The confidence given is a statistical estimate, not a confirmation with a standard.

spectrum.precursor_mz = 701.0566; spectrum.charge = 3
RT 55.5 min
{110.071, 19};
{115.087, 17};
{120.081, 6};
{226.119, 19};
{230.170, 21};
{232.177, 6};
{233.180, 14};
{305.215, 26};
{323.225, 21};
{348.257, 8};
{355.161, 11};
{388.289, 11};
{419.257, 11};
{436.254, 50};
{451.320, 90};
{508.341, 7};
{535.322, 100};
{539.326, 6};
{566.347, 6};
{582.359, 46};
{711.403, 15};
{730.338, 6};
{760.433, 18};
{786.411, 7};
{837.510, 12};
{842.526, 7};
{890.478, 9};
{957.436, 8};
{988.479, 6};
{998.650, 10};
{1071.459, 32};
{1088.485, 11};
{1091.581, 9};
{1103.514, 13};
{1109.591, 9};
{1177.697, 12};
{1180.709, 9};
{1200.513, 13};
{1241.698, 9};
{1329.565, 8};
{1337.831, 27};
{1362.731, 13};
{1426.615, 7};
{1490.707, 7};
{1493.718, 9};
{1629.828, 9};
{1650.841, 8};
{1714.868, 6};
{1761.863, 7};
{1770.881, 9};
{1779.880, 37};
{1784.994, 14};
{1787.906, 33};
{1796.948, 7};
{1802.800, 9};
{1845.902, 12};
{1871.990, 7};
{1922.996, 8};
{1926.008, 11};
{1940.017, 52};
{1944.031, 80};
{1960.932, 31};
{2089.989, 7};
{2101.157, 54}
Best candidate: [TMTpro]-NYGFW[Oxidation]DK[TMTpro]DK[TMTpro]
Confidence: about even
Next best: none
Neutral mass: 2100.148 Da
Annotation: {"120.08": "imm(F)", "305.22": "whole tag", "419.26": "b1", "451.32": "y1", "566.35": "y2", "786.41": "b4", "988.48": "b5", "998.65": "y3", "1103.51": "b6", "1650.84": "b8", "2101.16": "precursor"}

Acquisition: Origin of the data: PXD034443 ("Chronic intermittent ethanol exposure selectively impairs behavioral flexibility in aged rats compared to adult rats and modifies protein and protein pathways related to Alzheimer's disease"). The sample was taken from Rattus norvegicus. The sample: material: hippocampus; time: aged (70 weeks old at start); tmt mix: ethanol gavage and water gavage rats; fraction: 12. Enzyme used for proteolysis: trypsin. Instrument of acquisition: Q Exactive HF.